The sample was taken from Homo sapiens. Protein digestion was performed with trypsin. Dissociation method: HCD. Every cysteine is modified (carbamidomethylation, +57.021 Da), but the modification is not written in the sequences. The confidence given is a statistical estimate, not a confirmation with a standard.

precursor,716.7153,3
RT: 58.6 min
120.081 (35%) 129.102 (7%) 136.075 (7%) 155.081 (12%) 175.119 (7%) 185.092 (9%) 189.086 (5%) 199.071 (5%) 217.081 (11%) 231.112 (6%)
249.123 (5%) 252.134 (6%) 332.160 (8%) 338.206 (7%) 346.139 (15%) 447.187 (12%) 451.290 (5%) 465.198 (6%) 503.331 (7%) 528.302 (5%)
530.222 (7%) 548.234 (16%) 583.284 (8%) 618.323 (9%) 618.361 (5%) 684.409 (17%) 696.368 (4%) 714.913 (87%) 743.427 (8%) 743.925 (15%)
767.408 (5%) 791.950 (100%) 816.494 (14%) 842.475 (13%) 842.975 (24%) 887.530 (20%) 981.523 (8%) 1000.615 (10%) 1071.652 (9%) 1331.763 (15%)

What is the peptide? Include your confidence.
DTFTTPGPPYALAVVDVTKR
Chance of being right: 99%

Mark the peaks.
  120.081 Imm-F
  136.075 Imm-Y
  155.081 int. PG
  175.119 y1
  189.086 a2
  199.071 b2-18
  217.081 b2
  231.112 int. TF-18
  249.123 int. TF
  252.134 int. PGP
  332.160 int. PYA
  346.139 b3-18
  447.187 b4-18
  465.198 b4
  503.331 y4
  548.234 b5-18
  583.284 int. PGPPYA
  618.361 y5
  714.913 y13^2
  743.427 y14^2
  743.925 y14^2 isotope
  791.950 y15^2
  816.494 y7
  842.475 y16^2
  842.975 y16^2 isotope
  887.530 y8
  1000.615 y9
  1071.652 y10
  1331.763 y12

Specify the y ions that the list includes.
y1, y4, y5, y7, y8, y9, y10, y12, y13, y14, y15 and y16.